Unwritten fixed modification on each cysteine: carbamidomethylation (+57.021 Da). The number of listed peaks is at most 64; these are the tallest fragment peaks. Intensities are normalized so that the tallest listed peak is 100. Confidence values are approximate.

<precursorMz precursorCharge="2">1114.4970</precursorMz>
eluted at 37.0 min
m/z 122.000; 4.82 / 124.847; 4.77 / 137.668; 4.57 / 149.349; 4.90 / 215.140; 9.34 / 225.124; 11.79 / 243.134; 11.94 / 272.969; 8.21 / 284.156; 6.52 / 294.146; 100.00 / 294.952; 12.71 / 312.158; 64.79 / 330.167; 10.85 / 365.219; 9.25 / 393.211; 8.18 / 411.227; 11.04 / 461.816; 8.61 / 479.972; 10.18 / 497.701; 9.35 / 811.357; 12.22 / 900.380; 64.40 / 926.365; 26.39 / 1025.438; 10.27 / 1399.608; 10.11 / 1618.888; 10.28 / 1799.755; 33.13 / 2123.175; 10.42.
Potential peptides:
* (ac)-SLSVPTDSGTTDVDYDEEQK, strong, 90%
Modified residues: acetylation on the N-terminus
Formula: C92H142N22O42
Bond coverage: 7 of 19
Protein match: NHS-like protein 2 (NHSL2, Q5HYW2)
Measured neutral mass: 2226.979 Da
Identified fragments: b3-18 at 312.158 | y16^2+ at 900.380 | y16 at 1799.755 | y7 at 926.365 | y6 at 811.357 | b2 at 243.134 | b2-18 at 225.124 | b4-18 at 411.227 | b3 at 330.167 | y8 at 1025.438 | y12 at 1399.608 | a2 at 215.140

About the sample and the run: Species of origin: Homo sapiens. The protease here was trypsin. The method of fragmentation was HCD.